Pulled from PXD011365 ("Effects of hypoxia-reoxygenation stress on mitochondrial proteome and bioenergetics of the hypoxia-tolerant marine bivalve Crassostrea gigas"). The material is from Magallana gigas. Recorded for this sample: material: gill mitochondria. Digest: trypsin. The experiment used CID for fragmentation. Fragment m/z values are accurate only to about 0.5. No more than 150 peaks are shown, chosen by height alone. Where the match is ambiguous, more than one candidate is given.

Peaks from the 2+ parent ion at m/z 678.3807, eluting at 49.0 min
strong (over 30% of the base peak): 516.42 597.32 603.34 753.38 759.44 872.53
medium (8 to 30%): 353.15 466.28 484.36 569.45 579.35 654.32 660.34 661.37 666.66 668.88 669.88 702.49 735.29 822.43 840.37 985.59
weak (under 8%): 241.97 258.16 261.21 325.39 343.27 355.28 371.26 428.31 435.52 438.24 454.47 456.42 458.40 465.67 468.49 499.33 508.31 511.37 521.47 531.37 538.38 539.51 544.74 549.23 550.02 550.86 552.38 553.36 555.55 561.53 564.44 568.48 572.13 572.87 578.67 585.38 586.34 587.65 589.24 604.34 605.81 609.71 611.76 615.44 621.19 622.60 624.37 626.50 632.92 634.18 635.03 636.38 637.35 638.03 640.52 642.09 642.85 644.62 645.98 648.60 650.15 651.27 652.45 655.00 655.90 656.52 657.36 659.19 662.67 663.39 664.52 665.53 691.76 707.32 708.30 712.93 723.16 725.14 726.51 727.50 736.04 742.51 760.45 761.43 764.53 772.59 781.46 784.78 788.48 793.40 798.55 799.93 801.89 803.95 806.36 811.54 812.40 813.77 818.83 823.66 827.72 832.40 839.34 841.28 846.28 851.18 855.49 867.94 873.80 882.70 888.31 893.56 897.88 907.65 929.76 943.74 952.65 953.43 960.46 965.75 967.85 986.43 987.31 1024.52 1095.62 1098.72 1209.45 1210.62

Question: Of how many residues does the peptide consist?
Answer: A total of 14 residues.

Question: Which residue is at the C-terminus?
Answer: Lysine, symbol K.

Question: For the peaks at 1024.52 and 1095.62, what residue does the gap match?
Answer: The interval measures 71.10 and matches alanine (A), residue mass 71.04.

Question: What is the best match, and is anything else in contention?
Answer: EAGLILGVSPSANK, probability 0.99

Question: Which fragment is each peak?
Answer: 261.21 -> y2+, 353.15 -> b4-H2O+, 371.26 -> b4+, 466.28 -> b5-H2O+, 484.36 -> b5+, 499.33 -> y5-NH3+, 516.42 -> y5+, 569.45 -> a6+ or y12-H2O++, 579.35 -> b6-H2O+, 585.38 -> y6-H2O+, 586.34 -> y6-NH3+, 597.32 -> b6+, 603.34 -> y6+, 604.34 -> y6+ isotope, 636.38 -> b7-H2O+, 637.35 -> b7-H2O+ isotope, 654.32 -> b7+, 702.49 -> y7+, 735.29 -> b8-H2O+, 753.38 -> b8+, 759.44 -> y8+, 760.45 -> y8+ isotope, 822.43 -> b9-H2O+, 840.37 -> b9+, 841.28 -> b9+ isotope, 855.49 -> y9-NH3+, 872.53 -> y9+, 985.59 -> y10+, 986.43 -> y10+ isotope, 1024.52 -> b11+, 1095.62 -> b12+, 1098.72 -> y11+